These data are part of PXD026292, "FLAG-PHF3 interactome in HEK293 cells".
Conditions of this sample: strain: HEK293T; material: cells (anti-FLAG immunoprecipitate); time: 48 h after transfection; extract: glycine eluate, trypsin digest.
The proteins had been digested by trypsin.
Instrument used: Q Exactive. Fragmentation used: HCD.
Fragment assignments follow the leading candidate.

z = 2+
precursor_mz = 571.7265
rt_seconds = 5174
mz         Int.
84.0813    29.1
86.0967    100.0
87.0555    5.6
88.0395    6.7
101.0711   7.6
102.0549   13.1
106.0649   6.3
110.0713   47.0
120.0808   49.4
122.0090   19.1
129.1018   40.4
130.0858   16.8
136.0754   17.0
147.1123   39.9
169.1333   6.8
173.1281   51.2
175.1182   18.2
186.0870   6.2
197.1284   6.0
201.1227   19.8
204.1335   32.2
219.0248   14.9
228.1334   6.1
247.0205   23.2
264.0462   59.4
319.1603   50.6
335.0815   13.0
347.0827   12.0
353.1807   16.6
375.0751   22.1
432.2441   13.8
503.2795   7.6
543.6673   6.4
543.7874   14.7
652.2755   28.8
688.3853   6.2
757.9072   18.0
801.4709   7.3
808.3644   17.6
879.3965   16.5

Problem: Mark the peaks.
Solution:
  147.1123 y(1) +K
  204.1335 y(2) +G
  319.1603 y(3) +N[+0.9840]
  432.2441 y(4) +L
  503.2795 y(5) +A
  652.2755 y(6) +C[+45.9877]
  808.3644 y(8) +GV
  879.3965 y(9) +A
  264.0462 b(2) +C[+45.9877]N
  335.0815 b(3) +A
  129.1018 y(1)-H2O
  130.0858 y(1)-NH3
  247.0205 b(2)-NH3
  375.0751 b(4)-NH3
  122.0090 a(1)
  186.0870 internal NA
  228.1334 internal AGV
  84.0813 imm(K-NH3)
  86.0967 imm(L/I)
  87.0555 imm(N)

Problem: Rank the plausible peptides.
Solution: C[+45.9877]NAGVC[+45.9877]ALN[+0.9840]GK
Confidence: 99%
Alternative assignments: none